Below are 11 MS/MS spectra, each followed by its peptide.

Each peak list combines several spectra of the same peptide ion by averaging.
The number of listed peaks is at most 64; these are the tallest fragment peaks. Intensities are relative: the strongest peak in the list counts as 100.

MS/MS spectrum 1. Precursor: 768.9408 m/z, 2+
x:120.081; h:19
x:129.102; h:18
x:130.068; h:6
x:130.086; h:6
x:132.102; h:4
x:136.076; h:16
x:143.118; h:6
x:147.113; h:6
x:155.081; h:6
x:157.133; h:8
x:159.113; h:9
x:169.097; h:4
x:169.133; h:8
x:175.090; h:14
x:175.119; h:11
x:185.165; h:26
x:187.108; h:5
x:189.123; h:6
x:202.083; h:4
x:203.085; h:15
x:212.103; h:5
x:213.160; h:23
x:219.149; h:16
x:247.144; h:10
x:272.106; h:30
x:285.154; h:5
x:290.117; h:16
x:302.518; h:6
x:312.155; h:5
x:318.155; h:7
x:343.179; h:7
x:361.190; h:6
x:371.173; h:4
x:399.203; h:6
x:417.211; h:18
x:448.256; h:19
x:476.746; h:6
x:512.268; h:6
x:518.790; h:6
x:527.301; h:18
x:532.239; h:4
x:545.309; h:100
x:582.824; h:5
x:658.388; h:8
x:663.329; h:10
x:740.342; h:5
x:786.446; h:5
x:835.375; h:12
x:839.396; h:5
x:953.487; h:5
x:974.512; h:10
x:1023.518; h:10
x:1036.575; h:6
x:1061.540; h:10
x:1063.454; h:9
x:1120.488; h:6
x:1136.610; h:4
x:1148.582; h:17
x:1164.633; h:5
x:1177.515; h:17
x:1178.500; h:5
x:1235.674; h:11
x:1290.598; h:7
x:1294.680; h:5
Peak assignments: 132.10 is y1, 185.17 is a2, 189.12 is y2, 213.16 is b2, 512.27 is y10-H2O++, 518.79 is b10++, 582.82 is b11++, 1023.52 is y10-H2O, 1036.58 is b10, 1164.63 is b11, 1235.67 is b12
Proposed peptides:
1) LVAIVTHSSQQALGL [high]
Formula: C68H117N19O21

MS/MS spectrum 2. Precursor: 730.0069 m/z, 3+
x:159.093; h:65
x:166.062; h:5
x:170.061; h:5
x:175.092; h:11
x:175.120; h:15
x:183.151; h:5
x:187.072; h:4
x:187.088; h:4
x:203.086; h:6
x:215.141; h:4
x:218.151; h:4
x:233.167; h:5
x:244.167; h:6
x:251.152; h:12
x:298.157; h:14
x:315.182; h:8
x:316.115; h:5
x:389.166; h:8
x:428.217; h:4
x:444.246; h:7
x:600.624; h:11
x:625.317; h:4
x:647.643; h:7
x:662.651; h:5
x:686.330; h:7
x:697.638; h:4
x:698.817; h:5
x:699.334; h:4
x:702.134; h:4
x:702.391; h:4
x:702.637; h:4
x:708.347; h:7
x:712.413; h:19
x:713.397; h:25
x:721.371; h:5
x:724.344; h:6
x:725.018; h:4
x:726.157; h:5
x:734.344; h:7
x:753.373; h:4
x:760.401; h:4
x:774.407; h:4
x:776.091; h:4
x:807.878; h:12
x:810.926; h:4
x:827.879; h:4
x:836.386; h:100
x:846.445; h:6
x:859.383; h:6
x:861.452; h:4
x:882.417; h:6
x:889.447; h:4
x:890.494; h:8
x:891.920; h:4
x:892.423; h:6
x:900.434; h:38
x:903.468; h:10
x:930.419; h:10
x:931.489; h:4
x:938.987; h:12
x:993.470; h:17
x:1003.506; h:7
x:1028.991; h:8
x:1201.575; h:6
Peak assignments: 159.09 is imm W, 175.09 is a2, 175.12 is y1, 203.09 is b2, 315.18 is internal WK, 389.17 is b3, 600.62 is y15+++, 625.32 is y5, 662.65 is y16+++, 686.33 is y17+++, 698.82 is y11++, 724.34 is prec-NH3+++, 734.34 is y12++, 753.37 is y6, 807.88 is y13++, 827.88 is y14-NH3++, 836.39 is y14++, 882.42 is y7, 891.92 is y15-NH3++, 892.42 is y15-NH3++ isotope, 900.43 is y15++, 993.47 is y16++, 1028.99 is y17++
Proposed peptides:
1) MAWKGFAQRDDEQMTAFR [very high]
Formula: C95H142N28O28S2

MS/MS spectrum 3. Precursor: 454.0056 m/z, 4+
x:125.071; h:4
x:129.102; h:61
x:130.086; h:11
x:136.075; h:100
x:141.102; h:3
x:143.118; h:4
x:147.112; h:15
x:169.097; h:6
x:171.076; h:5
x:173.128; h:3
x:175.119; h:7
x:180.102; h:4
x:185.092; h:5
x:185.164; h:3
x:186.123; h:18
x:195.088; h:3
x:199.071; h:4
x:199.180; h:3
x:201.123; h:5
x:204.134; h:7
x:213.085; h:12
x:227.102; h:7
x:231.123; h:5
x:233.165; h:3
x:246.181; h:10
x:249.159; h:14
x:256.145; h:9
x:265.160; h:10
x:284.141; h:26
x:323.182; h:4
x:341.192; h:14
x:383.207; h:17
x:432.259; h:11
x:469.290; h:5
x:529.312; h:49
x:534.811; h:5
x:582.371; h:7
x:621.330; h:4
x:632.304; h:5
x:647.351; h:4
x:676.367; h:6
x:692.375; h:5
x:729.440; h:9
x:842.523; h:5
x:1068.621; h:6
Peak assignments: 129.10 is y1-H2O, 130.09 is y1-NH3, 136.08 is imm Y, 147.11 is y1, 186.12 is y2-H2O, 204.13 is y2, 249.16 is a2, 323.18 is y3-H2O, 341.19 is y3, 469.29 is y4, 534.81 is y9++, 582.37 is y5, 676.37 is y12++, 729.44 is y6, 842.52 is y7, 1068.62 is y9
Proposed peptides:
1) LYGKPDAPELFLKHGK [very high]
Formula: C86H133N21O22

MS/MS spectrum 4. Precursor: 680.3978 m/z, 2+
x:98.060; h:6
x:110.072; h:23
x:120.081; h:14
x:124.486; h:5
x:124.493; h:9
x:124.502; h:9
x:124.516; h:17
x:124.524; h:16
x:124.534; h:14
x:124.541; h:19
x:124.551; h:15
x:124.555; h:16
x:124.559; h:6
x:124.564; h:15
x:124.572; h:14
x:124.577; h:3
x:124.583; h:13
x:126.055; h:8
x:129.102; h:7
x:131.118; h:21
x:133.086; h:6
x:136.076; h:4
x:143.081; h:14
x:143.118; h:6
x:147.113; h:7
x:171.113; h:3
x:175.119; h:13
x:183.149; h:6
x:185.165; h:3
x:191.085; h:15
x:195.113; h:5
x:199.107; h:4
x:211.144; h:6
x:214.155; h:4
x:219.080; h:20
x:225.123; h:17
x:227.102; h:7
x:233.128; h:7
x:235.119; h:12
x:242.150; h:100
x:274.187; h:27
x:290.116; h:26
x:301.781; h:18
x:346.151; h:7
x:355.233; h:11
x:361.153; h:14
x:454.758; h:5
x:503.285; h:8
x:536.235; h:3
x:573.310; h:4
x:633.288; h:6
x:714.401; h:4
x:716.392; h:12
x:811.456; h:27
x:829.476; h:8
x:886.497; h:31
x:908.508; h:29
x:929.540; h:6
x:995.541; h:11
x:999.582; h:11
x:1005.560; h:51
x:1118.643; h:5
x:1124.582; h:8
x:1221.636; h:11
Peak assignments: 129.10 is y1-H2O, 147.11 is y1, 214.16 is a2, 225.12 is b2-NH3, 242.15 is b2, 355.23 is b3, 454.76 is y8++, 503.29 is y9++, 536.24 is internal PPPED, 633.29 is internal PPPPED, 714.40 is y6, 811.46 is y7, 908.51 is y8, 1005.56 is y9, 1118.64 is y10
Proposed peptides:
1) LQLPPPPEDLLK [very high]
Formula: C64H106N14O18

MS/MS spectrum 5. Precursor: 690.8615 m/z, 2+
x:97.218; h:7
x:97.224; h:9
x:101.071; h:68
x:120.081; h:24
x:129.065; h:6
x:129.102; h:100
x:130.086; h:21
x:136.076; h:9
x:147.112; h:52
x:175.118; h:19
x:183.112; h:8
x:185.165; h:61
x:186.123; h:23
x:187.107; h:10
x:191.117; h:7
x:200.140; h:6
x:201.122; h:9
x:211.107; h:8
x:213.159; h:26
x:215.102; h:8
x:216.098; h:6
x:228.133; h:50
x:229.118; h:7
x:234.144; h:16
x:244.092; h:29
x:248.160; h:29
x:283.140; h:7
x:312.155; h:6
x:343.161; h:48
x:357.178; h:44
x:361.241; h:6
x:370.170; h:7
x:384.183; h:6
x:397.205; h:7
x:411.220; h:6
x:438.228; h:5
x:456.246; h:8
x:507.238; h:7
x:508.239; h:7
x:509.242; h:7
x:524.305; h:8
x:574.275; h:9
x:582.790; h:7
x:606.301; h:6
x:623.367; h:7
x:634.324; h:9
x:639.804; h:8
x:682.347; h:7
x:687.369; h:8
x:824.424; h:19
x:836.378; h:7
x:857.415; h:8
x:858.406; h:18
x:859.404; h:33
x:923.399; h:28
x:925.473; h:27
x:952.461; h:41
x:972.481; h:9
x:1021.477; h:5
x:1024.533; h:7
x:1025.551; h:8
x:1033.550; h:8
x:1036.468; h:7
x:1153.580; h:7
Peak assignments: 129.10 is y1-H2O, 130.09 is y1-NH3, 136.08 is imm Y, 147.11 is y1, 200.14 is a2, 211.11 is b2-NH3, 228.13 is b2, 248.16 is y2, 343.16 is internal NEV, 357.18 is b3, 361.24 is y3, 438.23 is b4-H2O, 456.25 is b4, 524.31 is y4, 634.32 is y10++, 682.35 is prec-NH3++, 687.37 is y5, 824.42 is y6, 857.42 is b7, 925.47 is y7, 1024.53 is y8, 1025.55 is y8 isotope, 1153.58 is y9
Proposed peptides:
1) LNEVTHYYLTK [very high]
Formula: C64H97N15O19

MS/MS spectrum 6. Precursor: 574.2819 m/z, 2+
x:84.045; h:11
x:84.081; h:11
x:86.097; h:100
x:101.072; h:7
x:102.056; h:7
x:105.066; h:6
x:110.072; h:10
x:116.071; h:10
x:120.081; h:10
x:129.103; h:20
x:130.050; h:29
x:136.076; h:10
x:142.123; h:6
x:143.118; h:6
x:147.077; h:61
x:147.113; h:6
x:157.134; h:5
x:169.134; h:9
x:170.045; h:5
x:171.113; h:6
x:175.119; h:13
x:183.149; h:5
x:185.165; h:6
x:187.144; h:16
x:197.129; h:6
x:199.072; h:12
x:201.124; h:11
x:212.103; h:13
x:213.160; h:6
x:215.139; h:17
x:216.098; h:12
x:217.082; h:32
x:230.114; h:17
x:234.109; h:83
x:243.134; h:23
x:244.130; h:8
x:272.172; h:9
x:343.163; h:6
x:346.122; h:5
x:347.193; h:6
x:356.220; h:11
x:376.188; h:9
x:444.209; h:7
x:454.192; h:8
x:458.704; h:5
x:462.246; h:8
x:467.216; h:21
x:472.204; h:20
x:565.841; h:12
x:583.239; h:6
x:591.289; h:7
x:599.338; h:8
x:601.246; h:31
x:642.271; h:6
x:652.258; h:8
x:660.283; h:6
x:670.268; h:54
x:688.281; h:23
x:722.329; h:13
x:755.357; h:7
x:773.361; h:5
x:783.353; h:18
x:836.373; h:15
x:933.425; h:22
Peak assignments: 84.05 is imm E-H2O, 86.10 is imm L/I, 102.06 is imm E, 175.12 is y1, 187.14 is a2, 197.13 is b2-H2O, 215.14 is b2, 458.70 is y7-NH3++, 462.25 is y3, 467.22 is y7++, 591.29 is y4, 722.33 is y5, 836.37 is y6, 933.43 is y7
Proposed peptides:
1) LTPNMETWR [very high]
Formula: C50H78N14O15S

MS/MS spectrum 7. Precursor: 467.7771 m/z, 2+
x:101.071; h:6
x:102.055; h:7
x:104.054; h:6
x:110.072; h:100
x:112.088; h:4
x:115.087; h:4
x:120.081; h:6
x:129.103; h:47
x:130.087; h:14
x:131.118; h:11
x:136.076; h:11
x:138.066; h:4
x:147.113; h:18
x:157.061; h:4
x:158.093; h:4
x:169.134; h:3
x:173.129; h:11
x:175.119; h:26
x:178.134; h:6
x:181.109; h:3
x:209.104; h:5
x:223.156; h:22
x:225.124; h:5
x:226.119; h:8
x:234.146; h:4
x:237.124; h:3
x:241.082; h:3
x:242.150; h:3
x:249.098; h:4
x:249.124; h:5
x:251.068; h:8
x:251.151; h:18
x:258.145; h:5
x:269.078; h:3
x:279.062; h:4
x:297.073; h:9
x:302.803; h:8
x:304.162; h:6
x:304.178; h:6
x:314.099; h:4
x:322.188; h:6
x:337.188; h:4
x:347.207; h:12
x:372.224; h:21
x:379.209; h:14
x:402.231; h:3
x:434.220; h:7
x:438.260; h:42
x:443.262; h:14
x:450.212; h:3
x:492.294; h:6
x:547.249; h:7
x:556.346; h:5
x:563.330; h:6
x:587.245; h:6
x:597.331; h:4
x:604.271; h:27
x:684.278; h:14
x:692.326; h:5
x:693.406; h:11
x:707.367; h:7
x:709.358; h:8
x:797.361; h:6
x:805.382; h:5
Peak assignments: 101.07 is imm Q, 110.07 is imm H, 129.10 is y1-H2O, 130.09 is y1-NH3, 147.11 is y1, 225.12 is b2-NH3, 242.15 is b2, 258.15 is y2-NH3, 322.19 is internal HIA, 347.21 is y6++, 372.22 is y3, 379.21 is b3, 443.26 is y4, 492.29 is b4, 556.35 is y5, 563.33 is b5, 693.41 is y6
Proposed peptides:
1) LQHIAPQK [very high]
Formula: C42H71N13O11

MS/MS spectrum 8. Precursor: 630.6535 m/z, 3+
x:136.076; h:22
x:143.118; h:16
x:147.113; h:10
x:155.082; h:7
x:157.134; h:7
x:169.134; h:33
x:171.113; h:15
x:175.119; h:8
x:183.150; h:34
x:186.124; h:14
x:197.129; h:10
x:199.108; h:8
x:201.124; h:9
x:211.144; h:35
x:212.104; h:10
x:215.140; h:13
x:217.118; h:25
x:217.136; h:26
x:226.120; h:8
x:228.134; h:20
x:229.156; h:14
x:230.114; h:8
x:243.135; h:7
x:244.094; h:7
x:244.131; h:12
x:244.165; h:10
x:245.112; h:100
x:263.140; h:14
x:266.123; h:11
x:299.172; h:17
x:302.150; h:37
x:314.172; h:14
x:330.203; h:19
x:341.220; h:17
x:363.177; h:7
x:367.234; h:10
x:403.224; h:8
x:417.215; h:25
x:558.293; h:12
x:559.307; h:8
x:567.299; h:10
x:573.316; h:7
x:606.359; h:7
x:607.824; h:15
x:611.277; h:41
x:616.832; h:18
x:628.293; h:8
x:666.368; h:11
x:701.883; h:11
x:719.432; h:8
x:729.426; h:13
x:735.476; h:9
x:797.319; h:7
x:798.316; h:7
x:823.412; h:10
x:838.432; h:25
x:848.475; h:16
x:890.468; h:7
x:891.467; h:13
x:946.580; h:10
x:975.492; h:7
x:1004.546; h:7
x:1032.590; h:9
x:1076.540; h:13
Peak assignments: 147.11 is y1, 217.14 is a2, 729.43 is y6, 823.41 is y14++, 975.49 is y8, 1076.54 is y9
Proposed peptides:
1) LMNVNELTDMPVRETK [high]
Formula: C79H136N22O27S2

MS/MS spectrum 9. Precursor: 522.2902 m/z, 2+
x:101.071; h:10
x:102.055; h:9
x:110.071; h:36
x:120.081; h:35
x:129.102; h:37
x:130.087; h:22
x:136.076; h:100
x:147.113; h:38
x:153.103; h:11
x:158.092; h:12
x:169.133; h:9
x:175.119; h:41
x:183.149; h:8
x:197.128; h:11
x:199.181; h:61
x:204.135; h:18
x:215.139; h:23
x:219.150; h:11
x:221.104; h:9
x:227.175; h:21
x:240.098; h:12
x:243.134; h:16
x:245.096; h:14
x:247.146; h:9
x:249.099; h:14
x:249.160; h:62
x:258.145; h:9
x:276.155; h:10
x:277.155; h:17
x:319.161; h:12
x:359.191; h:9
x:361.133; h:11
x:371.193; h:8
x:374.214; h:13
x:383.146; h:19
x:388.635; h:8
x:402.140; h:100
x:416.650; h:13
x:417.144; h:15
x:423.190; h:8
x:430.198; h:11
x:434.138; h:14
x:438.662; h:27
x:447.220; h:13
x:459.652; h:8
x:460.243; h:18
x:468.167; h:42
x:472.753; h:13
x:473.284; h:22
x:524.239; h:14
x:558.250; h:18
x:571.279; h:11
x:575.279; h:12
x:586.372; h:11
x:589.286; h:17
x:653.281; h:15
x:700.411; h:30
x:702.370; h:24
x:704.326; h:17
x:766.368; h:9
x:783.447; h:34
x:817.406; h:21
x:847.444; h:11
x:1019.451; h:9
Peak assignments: 101.07 is imm Q, 102.06 is imm E, 129.10 is y1-H2O, 130.09 is y1-NH3, 147.11 is y1, 199.18 is a2, 204.14 is y2, 227.18 is b2, 319.16 is y3, 430.20 is y4-NH3, 447.22 is y4, 558.25 is y5-NH3, 575.28 is y5, 704.33 is y6, 817.41 is y7
Proposed peptides:
1) LLLEQQDGK [very high]
Formula: C45H78N12O16

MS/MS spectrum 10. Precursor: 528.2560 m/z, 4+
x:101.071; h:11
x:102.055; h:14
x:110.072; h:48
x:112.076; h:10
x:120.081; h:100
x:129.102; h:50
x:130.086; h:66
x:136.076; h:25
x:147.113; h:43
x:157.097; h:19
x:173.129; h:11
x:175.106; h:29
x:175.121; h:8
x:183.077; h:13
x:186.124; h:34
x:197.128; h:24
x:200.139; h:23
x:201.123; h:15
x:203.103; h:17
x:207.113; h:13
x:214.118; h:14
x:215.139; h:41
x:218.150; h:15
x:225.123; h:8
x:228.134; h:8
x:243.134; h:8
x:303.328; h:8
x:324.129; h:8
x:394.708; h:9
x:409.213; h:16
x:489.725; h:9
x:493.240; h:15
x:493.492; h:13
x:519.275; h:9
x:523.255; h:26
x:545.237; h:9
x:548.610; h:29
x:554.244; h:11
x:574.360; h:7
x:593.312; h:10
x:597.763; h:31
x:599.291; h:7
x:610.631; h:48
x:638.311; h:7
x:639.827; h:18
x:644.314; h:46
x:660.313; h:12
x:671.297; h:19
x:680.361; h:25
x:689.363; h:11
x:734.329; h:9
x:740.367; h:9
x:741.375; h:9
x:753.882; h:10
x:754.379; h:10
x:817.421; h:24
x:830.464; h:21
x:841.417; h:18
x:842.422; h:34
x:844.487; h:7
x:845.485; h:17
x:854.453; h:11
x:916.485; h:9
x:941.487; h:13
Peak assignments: 102.06 is imm E, 110.07 is imm H, 120.08 is imm F, 129.10 is y1-H2O, 130.09 is y1-NH3, 147.11 is y1, 201.12 is a2, 489.73 is y9++, 523.26 is y5, 545.24 is y10-H2O++, 554.24 is y10++, 597.76 is y11++, 660.31 is y6, 671.30 is y12++, 916.49 is b8
Proposed peptides:
1) LN[Deamidated]AAREIFSENGFHSASMK [high]
Formula: C91H140N26O30S

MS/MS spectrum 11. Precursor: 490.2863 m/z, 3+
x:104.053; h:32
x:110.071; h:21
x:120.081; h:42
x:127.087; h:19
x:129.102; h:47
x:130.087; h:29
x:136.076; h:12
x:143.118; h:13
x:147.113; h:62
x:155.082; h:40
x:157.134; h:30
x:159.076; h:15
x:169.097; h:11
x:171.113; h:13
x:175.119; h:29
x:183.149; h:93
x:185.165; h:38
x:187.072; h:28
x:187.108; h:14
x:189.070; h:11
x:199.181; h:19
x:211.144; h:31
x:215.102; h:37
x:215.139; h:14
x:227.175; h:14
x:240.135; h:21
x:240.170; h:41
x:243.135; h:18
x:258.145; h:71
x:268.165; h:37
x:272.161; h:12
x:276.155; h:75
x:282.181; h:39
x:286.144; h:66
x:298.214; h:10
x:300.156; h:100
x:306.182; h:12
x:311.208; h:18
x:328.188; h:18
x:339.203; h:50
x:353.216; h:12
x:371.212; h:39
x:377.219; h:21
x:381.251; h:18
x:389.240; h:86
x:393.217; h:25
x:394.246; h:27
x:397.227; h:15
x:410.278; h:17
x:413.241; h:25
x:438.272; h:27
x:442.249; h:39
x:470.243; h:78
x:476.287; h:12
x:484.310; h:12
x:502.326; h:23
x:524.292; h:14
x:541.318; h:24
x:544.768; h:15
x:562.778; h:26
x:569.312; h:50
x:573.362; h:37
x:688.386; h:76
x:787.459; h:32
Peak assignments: 104.05 is imm M, 129.10 is y1-H2O, 130.09 is y1-NH3, 147.11 is y1, 189.07 is b2, 258.15 is y2-H2O, 268.17 is internal GPI, 276.16 is y2, 282.18 is internal PIA, 286.14 is internal VDA, 298.21 is internal AII, 300.16 is internal DAI, 328.19 is internal LVD, 339.20 is internal GPIA, 381.25 is internal PIAV, 389.24 is y3, 413.24 is internal DAII, 442.25 is a5, 470.24 is b5, 484.31 is y4-H2O, 502.33 is y4, 541.32 is a6, 569.31 is b6, 573.36 is y5, 688.39 is y6, 787.46 is y7
Proposed peptides:
1) MGPIAVLVDAIIEK [very high]
Formula: C67H117N15O19S

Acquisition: The origin of the sample is Escherichia coli. The peptide ions were fragmented by HCD.